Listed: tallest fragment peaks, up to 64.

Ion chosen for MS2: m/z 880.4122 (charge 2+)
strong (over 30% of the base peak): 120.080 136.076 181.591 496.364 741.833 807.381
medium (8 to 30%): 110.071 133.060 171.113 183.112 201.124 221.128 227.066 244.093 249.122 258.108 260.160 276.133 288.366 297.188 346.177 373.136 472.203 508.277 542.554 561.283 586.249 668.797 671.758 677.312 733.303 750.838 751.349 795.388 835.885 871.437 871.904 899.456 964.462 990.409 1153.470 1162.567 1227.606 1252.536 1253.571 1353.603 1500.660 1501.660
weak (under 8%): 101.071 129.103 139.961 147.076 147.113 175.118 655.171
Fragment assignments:
101.071 Q immonium
120.080 F immonium
136.076 Y immonium
147.076 y2
227.066 b2-NH3
244.093 b2
260.160 y3
373.136 b3
472.203 b4
508.277 y5
586.249 b5
733.303 b6
871.904 p-NH3++
899.456 y8
990.409 b8
1153.470 b9
1252.536 b10
1353.603 b11
1500.660 b12
1501.660 b12 13C
Leading candidate: DQEVNFQEYVTFLGA 0.99
Modifications: none
Explained intensity: 40%
Cleavages seen: 12 of 14
Taxon: Homo sapiens
Order not shown by the fragments: D1-Q2, G14-A15

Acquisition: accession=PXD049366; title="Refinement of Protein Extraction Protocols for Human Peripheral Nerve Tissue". The specimen is from Homo sapiens. The sample: material: sural nerve tissue, fresh frozen; extract: RIPA buffer, Bullet Blender. Proteolysis was carried out with trypsin. Instrument = Orbitrap Eclipse; fragmentation = HCD.